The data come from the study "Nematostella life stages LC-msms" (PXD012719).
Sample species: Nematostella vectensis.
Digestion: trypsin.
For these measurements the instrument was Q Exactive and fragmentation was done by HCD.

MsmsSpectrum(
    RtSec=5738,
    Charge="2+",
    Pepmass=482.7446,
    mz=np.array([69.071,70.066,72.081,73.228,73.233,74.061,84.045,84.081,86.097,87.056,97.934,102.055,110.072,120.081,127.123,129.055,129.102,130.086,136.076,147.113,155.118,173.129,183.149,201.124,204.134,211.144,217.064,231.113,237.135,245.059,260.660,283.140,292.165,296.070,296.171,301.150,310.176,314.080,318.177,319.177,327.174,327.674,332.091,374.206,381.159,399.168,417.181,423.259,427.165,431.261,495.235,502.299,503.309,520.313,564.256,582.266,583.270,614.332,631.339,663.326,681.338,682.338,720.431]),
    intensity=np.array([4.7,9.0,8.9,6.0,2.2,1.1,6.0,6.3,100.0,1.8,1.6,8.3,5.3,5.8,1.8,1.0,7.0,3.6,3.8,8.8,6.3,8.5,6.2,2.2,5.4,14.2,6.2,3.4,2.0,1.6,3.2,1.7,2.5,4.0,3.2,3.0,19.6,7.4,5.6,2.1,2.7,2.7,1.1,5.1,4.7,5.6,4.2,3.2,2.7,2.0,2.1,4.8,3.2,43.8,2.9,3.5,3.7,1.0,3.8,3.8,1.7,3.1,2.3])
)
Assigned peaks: imm(P) 70.066 | imm(T) 74.061 | imm(K-NH3) 84.081 | imm(L/I) 86.097 | y_1-H2O 129.102 | y_1-NH3 130.086 | imm(Y) 136.076 | y_1 147.113 | int. SI-CO 173.129 | int. IP-CO 183.149 | int. SI 201.124 | int. IP 211.144 | a_2 217.064 | b_2 245.059 | y_4++ 260.660 | y_2-H2O 292.165 | y_2 310.176 | b_3-H2O 314.080 | b_3 332.091 | int. PLY 374.206 | y_3 423.259 | b_4-H2O 427.165 | y_4-H2O 502.299 | y_4 520.313 | y_6 720.431
Candidate peptides:
1) C(pyrocam)TSIPLYK [fair]
Neutral mass: 963.475 Da